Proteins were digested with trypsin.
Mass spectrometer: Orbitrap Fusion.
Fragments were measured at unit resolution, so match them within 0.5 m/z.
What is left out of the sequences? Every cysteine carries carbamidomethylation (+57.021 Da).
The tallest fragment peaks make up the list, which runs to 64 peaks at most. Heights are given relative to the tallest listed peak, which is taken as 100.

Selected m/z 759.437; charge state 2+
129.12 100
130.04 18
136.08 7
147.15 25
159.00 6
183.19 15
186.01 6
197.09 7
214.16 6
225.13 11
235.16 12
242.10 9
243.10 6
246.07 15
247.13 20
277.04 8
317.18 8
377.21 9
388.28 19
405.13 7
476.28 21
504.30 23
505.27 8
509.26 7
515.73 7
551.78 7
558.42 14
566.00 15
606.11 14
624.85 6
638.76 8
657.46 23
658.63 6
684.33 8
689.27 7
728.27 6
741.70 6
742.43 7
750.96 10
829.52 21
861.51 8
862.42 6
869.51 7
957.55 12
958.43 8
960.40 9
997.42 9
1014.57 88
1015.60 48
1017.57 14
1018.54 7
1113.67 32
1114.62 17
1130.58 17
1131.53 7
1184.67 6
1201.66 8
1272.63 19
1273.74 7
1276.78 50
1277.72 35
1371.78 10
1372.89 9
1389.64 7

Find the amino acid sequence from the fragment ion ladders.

The precursor at m/z 759.437, charge 2+, has a neutral mass of 1516.859 Da.

y ions read from the C-terminal end; the starting point is water plus a proton (19.018):
y1 147.15: +128.13 = K/Q
y2 246.07: +98.92 = V
y3 317.18: +71.11 = A
y? 558.42: +241.24 = tentatively K/Q + L/I, order unknown
y? 657.46: +99.04 = V
y? 829.52: +172.06 = tentatively A + T, or D + G, order unknown
y? 957.55: +128.03 = K/Q
y? 1014.57: +57.02 = G
y? 1113.67: +99.10 = V
y? 1276.78: +163.11 = Y
Mass difference, last y ion to MH+: 241.09 = tentatively K/Q + L/I, order unknown

b ladder as read from the N-terminus, with a proton (1.007) as the base:
b2 242.10: +241.09 = tentatively K/Q + L/I, order unknown
b3 405.13: +163.03 = Y
b4 504.30: +99.17 = V
b? 861.51: +357.21 = an unread stretch
b? 960.40: +98.89 = V
b? 1017.57: +57.17 = G
b? 1130.58: +113.01 = L/I
b? 1201.66: +71.08 = A
b? 1272.63: +70.97 = A
b? 1371.78: +99.15 = V
Last b ion to whole peptide (MH+, less water): 128.08 = K/Q

These steps get as far as [241.09]YVG(K/Q)[172.06]VGLAAV(K/Q), leaving the gaps open. Any L could be I.

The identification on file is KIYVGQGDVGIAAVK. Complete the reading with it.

- KI: calculated 241.179, observed 241.09
- GD: calculated 172.048, observed 172.06
Total: 1516.861 Da calculated, 1516.859 Da from the precursor.

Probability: 99%
Fragment assignments:
  129.12 y1-18
  136.08 immonium Y
  147.15 y1
  214.16 a2
  225.13 b2-17
  242.10 b2
  246.07 y2
  317.18 y3
  377.21 a3
  388.28 y4 or b3-17
  405.13 b3
  476.28 a4
  504.30 b4
  505.27 b4+i
  509.26 b10^2
  558.42 y6
  566.00 b11^2
  638.76 y13^2
  657.46 y7
  658.63 y7+i
  829.52 y9
  861.51 b8
  957.55 y10
  958.43 y10+i
  960.40 b9
  1014.57 y11
  1015.60 y11+i
  1017.57 b10
  1018.54 b10+i
  1113.67 y12
  1114.62 y12+i
  1130.58 b11
  1131.53 b11+i
  1184.67 b12-17
  1201.66 b12
  1272.63 b13
  1273.74 b13+i
  1276.78 y13
  1277.72 y13+i
  1371.78 b14
  1372.89 b14+i